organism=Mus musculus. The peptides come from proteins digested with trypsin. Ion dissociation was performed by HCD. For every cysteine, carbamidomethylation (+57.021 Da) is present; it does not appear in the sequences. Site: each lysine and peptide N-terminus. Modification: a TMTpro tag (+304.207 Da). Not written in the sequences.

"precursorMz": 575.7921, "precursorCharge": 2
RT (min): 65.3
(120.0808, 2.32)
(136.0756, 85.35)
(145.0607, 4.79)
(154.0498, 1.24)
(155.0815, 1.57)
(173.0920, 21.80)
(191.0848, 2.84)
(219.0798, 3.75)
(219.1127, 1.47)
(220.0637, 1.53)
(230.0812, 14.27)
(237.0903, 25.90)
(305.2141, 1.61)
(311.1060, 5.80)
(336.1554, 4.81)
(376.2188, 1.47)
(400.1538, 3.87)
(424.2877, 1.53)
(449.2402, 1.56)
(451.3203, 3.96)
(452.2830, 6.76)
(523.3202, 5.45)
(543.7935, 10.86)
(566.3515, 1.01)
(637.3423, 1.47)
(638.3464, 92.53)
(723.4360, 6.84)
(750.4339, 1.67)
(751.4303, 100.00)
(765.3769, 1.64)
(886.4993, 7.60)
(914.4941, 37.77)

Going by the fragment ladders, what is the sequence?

With a charge of 2+, the precursor at m/z 575.7921 amounts to 1149.570 Da as a neutral molecule.

Starting from a proton (1.007), the b series reads from the N-terminus:
b1 452.2830: +451.2757 = F with the terminal +304.21
b2 523.3202: +71.0372 = A
b3 638.3464: +115.0262 = D
b4 751.4303: +113.0839 = L/I
b5 914.4941: +163.0638 = Y
From the final b ion to the whole peptide (MH+ minus water): 218.07 = a gap, perhaps A + M(+15.99), or M + S

Result: FADLY[218.07 Da], incomplete where a mass is shown. L is written for L/I.

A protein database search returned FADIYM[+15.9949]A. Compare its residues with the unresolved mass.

The gap of 218.07 is M[+15.9949]A, calculated 218.073.
Whole peptide: calculated 1149.570 Da, measured 1149.570.

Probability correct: 0.99
Annotation: imm(F) 120.08, imm(Y) 136.08, y2-CH4SO 173.09, y2-H2O 219.08, y2 237.09, whole tag 305.21, internal YM[+15.9949] 311.11, y3-CH4SO 336.16, y3 400.15, a1 424.29, y4-CH4SO 449.24, b1 452.28, b2 523.32, parent-CH4SO^2 543.79, b3 638.35, a4 723.44, b4 751.43, a5 886.50, b5 914.49